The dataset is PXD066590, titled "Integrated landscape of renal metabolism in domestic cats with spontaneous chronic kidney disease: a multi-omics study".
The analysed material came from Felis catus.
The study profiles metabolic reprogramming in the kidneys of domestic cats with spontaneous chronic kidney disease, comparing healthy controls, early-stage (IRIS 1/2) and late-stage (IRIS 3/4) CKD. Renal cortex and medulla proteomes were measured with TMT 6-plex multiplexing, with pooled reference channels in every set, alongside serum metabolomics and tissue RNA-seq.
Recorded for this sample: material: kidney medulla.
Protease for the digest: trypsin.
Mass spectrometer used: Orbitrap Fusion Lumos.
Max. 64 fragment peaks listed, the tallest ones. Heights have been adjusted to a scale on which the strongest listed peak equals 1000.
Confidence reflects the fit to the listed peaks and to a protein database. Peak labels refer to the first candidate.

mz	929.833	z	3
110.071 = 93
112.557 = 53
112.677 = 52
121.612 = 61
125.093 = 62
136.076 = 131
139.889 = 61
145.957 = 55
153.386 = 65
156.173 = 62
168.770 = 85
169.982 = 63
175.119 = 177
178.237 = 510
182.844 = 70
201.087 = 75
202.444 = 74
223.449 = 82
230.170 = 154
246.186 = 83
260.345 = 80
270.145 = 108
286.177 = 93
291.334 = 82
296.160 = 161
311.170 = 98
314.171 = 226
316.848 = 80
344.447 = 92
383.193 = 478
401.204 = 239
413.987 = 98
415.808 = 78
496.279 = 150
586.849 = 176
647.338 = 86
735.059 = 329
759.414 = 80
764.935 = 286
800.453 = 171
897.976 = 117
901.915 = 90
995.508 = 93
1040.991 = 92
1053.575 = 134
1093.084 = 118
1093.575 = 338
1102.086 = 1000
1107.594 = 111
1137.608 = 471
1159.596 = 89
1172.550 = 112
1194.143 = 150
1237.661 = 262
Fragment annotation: 175.119 = y1 +R | 1102.086 = y18++ | 1137.608 = y19++ +A | 1194.143 = y20++ +L | 1237.661 = y21++ +S | 201.087 = b2 +[Acetyl]-AS | 314.171 = b3 +L | 401.204 = b4 +S | 995.508 = y16-NH3++ | 1093.084 = y18-H2O++ | 1093.575 = y18-NH3++ | 296.160 = b3-H2O | 383.193 = b4-H2O | 496.279 = b5-H2O | 286.177 = a3 | 311.170 = int PVN | 230.170 = whole tag
Best match: [Acetyl]-ASLSLAPVNIFK[TMT6plex]AGADEERAETAR (prob. 90%)
Mods: acetylation on the N-terminus and a TMT 6/10/11-plex tag on K12; Molecular formula: C118[13C]4H200N33[15N]O40; Theoretical neutral mass: 2786.4766 Da; Matched intensity: 51%; From protein: T-complex protein 1 subunit beta (CCT2, A0ABI7WXP9); Residues: 2-25; Organism: Felis catus